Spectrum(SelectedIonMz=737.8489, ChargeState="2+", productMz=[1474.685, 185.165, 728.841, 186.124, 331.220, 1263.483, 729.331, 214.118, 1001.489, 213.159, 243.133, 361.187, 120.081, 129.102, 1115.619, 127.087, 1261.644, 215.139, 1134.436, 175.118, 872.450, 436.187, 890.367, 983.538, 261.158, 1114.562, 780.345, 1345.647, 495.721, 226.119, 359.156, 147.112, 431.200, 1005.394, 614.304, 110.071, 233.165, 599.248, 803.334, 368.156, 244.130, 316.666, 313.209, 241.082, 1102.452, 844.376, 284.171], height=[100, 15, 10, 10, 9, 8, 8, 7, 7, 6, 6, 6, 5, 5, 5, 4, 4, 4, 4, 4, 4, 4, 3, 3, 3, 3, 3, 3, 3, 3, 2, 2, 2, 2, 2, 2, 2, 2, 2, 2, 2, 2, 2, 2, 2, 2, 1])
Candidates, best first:
1. ELIEEGGDWDRR - firm, 99%
Mods: none
Elemental formula: C62H95N19O23
Calculated mass: 1473.6848 Da
Error: -1.1 ppm
Share of listed intensity explained: 53%
Bond coverage: 6 of 11
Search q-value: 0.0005
Protein's organism: Nematostella vectensis
Observed mass: 1473.683 Da
Order taken from the database: I3-E4, G6-D10
Fragment assignments: 175.12 (y1), 331.22 (y2), 431.20 (y7^2), 495.72 (y8^2), 1345.65 (y11), 243.13 (b2), 614.30 (b5), 313.21 (y2-H2O), 1102.45 (y9-NH3), 215.14 (a2), 728.84 (p-H2O^2), 729.33 (p-NH3^2), 1474.69 (p)

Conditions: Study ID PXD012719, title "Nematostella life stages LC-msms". Source species: Nematostella vectensis. The sample was digested using trypsin. Data were collected on Q Exactive. Multiply charged fragments may be listed at their singly charged m/z, since the data were charge-deconvoluted.